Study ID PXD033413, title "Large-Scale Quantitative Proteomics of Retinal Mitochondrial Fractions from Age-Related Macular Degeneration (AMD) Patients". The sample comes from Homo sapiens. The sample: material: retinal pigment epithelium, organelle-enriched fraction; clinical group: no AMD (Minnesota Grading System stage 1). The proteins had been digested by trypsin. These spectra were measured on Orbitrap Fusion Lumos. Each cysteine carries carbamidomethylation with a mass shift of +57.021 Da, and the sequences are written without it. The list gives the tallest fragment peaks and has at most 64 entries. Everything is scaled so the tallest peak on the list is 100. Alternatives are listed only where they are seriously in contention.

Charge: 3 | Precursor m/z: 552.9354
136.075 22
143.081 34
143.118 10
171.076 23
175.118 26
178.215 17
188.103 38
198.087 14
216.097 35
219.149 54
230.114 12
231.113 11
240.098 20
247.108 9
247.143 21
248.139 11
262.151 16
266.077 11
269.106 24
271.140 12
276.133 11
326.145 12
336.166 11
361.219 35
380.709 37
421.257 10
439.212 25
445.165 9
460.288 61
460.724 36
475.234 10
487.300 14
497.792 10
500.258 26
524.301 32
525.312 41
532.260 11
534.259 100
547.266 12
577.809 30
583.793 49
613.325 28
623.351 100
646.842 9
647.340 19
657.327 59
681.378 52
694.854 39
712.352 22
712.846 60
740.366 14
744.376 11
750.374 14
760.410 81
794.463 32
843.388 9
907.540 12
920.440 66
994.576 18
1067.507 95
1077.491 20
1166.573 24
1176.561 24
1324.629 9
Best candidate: NTQFVFCHYVVSR
Probability correct: 99%
Modified residues: only the fixed ones; Chemical formula: C75H109N21O20S; Theoretical neutral mass: 1655.7878 Da; Precursor error: -2.1 ppm; Share of listed intensity explained: 61%; Bonds covered: 11 of 12; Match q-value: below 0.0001; Measured neutral mass: 1655.784 Da; Order taken from the database: N1-T2
Peak assignments: 175.118 [y1], 262.151 [y2], 361.219 [y3], 460.288 [y4], 623.351 [y5], 760.410 [y6], 380.709 [y6^2+], 920.440 [y7], 460.724 [y7^2+], 1067.507 [y8], 534.259 [y8^2+], 1166.573 [y9], 583.793 [y9^2+], 657.327 [y10^2+], 216.097 [b2], 712.352 [y11-H2O^2+], 712.846 [y11-NH3^2+], 198.087 [b2-H2O], 326.145 [b3-H2O], 188.103 [a2], 547.266 [precursor-NH3^3+], 219.149 [int(FV-CO)], 230.114 [int(TQ)], 247.143 [int(FV)], 248.139 [int(QF-CO)], 276.133 [int(QF)], 445.165 [int(FCH)], 136.075 [immonium Y]
Likely interfering peptide: AAQYACSLLGHALQR [z=3] - 143.081 [b2], 271.140 [b3], 487.300 [y4], 681.378 [y6], 794.463 [y7], 994.576 [y9]